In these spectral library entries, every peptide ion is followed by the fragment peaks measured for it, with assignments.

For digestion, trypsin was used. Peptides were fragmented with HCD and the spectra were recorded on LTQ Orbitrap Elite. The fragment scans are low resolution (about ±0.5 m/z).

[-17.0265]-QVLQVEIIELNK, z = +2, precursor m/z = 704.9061
242.13 : 100 / 858.56 : 100 (y7) / 957.60 : 95 (y8) / 616.37 : 80 (y5) / 452.25 : 75 (b4) / 324.18 : 73 (b3) / 503.32 : 65 (y4) / 534.40 : 49 (b5-NH3 or y9-H2O++) / 551.36 : 49 (b5) / 374.25 : 49 (y3)
341.22 : 48 / 729.50 : 44 (y6) / 261.12 : 43 (y2) / 129.05 : 41 (y1-H2O) / 243.11 : 40 / 958.53 : 35 (y8 isotope) / 859.49 : 34 (y7 isotope) / 296.19 : 33 (a3) / 485.29 : 32 (y4-H2O) / 356.25 : 28 (y3-H2O)
424.30 : 26 (a4) / 680.38 : 26 (b6) / 1068.60 : 25 (y9-NH3) / 357.18 : 22 / 741.64 : 22 / 227.18 : 22 / 453.19 : 21 (b4 isotope) / 131.10 : 21 / 342.14 : 20 / 840.57 : 20
210.17 : 19 / 228.14 : 18 / 985.58 : 18 / 1085.67 : 18 (y9) / 470.28 : 17 / 229.10 : 17 / 877.30 : 16 / 200.15 : 16 / 183.13 : 16 (a2) / 147.13 : 16 (y1)
244.06 : 16 / 130.14 : 15 / 584.33 : 15 / 697.49 : 14 / 523.16 : 14 / 617.42 : 14 (y5 isotope) / 211.11 : 13 (b2) / 225.06 : 13 / 226.18 : 13 / 798.20 : 13
339.13 : 13 / 633.37 : 12 / 746.57 : 12 / 375.25 : 12 (y3 isotope) / 340.26 : 11 / 215.14 : 11 / 423.31 : 11 / 358.25 : 11 / 615.64 : 10 / 695.55 : 10
338.15 : 10 / 468.33 : 10 / 740.76 : 10 / 325.16 : 10
Reliability: confident, 99%

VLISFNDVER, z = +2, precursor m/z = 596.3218
866.48 : 100 (y7) / 979.52 : 77 (y8) / 185.16 : 69 (a2) / 213.14 : 68 (b2) / 980.48 : 37 (y8 isotope) / 867.41 : 32 (y7 isotope) / 779.37 : 25 (y6) / 632.37 : 21 (y5) / 490.41 : 14 (y8++) / 842.57 : 14
263.00 : 13 / 357.09 : 11 / 929.59 : 11 / 403.28 : 10 (y3) / 199.13 : 10 / 358.07 : 9 / 182.00 : 9 / 175.16 : 9 (y1) / 780.43 : 8 (y6 isotope) / 356.11 : 8
201.16 : 7 / 186.18 : 7 / 286.05 : 6 / 1092.63 : 6 (y9) / 355.17 : 6 / 214.09 : 5 / 843.47 : 5 / 930.48 : 5 / 633.31 : 5 (y5 isotope) / 546.97 : 5 (y9++)
456.25 : 5 / 147.10 : 5 / 350.14 : 5 / 173.08 : 4 / 246.06 : 4 / 130.04 : 4 / 421.87 : 4 / 326.22 : 4 (b3) / 1093.66 : 4 (y9 isotope) / 481.46 : 4
590.47 : 4 / 518.31 : 4 (y4) / 227.15 : 3 / 390.76 : 3 / 961.49 : 3 (y8-H2O) / 171.10 : 3 / 868.26 : 3 / 129.11 : 3 / 281.14 : 3 / 578.34 : 3
515.93 : 3 / 584.57 : 3 / 962.48 : 3 / 330.10 : 3 / 587.42 : 3 (prec-H2O++) / 300.13 : 3 / 564.10 : 2 / 390.12 : 2 / 579.33 : 2 / 433.90 : 2 (y7++)
884.55 : 2 / 537.86 : 2 / 583.38 : 2 / 282.16 : 2
Reliability: confident, 99%